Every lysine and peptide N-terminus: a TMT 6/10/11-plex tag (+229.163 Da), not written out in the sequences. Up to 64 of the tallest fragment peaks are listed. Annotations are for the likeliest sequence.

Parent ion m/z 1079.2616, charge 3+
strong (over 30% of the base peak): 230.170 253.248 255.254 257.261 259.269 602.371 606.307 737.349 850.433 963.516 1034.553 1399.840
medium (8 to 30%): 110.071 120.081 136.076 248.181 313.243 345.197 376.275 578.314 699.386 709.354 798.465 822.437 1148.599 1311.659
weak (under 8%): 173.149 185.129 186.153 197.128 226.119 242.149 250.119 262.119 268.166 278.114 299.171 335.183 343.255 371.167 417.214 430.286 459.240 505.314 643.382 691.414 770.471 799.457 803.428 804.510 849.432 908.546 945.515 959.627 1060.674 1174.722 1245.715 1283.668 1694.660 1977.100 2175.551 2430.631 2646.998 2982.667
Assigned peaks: immonium F = 120.081, immonium Y = 136.076, int LA = 185.129, int PQ = 226.119, whole tag = 230.170, int IGA = 242.149, int NY-CO = 250.119, int GGF = 262.119, int NY = 278.114, int LAN = 299.171, b1 = 345.197, y1 = 376.275, b3 = 459.240, y2 = 505.314, a4 = 578.314, y3 = 602.371, b4 = 606.307, y7-NH3^2+ = 643.382, y8-H2O^2+ = 691.414, a5 = 709.354, b5 = 737.349, int PQNTK = 798.465, a6 = 822.437, b6 = 850.433, b7-H2O = 945.515, y4 = 959.627, b7 = 963.516, b8 = 1034.553, y5 = 1060.674, b9 = 1148.599, y6 = 1174.722, a10 = 1283.668, b10 = 1311.659, y8 = 1399.840
Best match: DGGFMILANYIGALGNPQNTKPEK
Estimated confidence: 99%
Modifications: only the fixed ones | Molecular formula: C137[13C]12H238N33[15N]3O41S | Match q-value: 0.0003 | Source protein: SOUL heme-binding family protein (KIW84_076631, A0A9D4VYD1)

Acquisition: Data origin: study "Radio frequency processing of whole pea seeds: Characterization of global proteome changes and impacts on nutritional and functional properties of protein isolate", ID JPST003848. Organism of origin: Lathyrus oleraceus subsp. oleraceus. Experimental condition: material: seed protein isolate. Proteolytic enzyme: trypsin. Acquisition was done on Q Exactive.